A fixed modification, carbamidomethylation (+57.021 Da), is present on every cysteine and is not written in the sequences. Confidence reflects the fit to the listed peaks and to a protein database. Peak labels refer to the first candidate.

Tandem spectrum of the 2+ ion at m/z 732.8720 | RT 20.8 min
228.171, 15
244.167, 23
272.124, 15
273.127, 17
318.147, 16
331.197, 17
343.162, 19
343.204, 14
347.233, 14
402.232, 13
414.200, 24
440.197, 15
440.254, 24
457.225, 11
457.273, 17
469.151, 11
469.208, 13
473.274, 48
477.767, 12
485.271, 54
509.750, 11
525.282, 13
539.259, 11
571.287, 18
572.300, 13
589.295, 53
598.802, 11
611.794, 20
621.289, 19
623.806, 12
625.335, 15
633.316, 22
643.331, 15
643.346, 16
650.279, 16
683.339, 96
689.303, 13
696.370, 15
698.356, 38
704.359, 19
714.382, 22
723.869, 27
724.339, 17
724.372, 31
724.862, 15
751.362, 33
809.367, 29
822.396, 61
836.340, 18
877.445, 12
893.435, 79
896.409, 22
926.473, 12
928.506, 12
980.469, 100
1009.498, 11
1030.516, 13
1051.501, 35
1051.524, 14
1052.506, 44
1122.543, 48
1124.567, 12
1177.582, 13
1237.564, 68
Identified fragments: 244.167 [y(2)], 331.197 [y(3)], 402.232 [y(4)], 473.274 [y(5)], 751.362 [y(7)], 822.396 [y(8)], 893.435 [y(9)], 980.469 [y(10)], 1051.501 [y(11)], 1122.543 [y(12)], 1237.564 [y(13)], 683.339 [y(14) 2+], 228.171 [b(2)], 343.204 [b(3)], 485.271 [b(5)], 572.300 [b(6)], 643.346 [b(7)], 714.382 [b(8)], 877.445 [b(9)], 625.335 [b(7)-H2O], 696.370 [b(8)-H2O], 723.869 [prec-H2O 2+], 724.372 [prec-H2O 2+ isotope], 1052.506 [y(11) isotope]
First choice: VKDAASAAYDAASPK
Confidence: 99%
Alternatives: none close
PTMs: none; Chemical formula: C63H101N17O23; Calculated mass: 1463.7256 Da; Bond coverage: 13 of 14; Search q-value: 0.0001; Measured neutral mass: 1463.729 Da; Order not fixed by the main ion series: P14-K15

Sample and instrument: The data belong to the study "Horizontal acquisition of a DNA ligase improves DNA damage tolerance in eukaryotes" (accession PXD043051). Species of origin: Adineta vaga. Sample details: material: whole animal soluble protein extract. Digestion: trypsin. The experiment used timsTOF Pro as its mass spectrometer.